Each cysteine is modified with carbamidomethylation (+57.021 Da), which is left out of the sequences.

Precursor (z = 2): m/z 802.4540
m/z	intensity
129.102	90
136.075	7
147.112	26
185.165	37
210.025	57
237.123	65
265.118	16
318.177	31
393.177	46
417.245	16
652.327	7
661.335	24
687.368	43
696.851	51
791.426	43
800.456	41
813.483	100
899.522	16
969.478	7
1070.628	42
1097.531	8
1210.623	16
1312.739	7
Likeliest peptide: KYEITGVPSLVVNGK (confidence 90%)
Modifications: none
Matched intensity: 45%
Bonds covered: 6 of 14
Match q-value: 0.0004
Taxon: Pseudomonas putida
Measured neutral mass: 1602.893 Da
Residues the ladder does not order: K1-Y2, E3-I4, T5-V7, P8-V11, N13-G14
Peak identities: 129.10 (y1-H2O), 136.08 (imm. Y), 147.11 (y1), 318.18 (y3), 417.25 (y4), 791.43 (b7), 813.48 (y8), 1070.63 (y11), 1312.74 (y13)

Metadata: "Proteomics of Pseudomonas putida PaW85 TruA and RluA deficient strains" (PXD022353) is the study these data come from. The sample comes from Pseudomonas putida KT2440. The sample: strain: PaW85 (KT2440 isogenic); material: whole cells; genotype: wild type; medium: M9 glucose + casamino acids; time: mid-log phase. Protease used: trypsin. Acquisition was done on LTQ Orbitrap XL.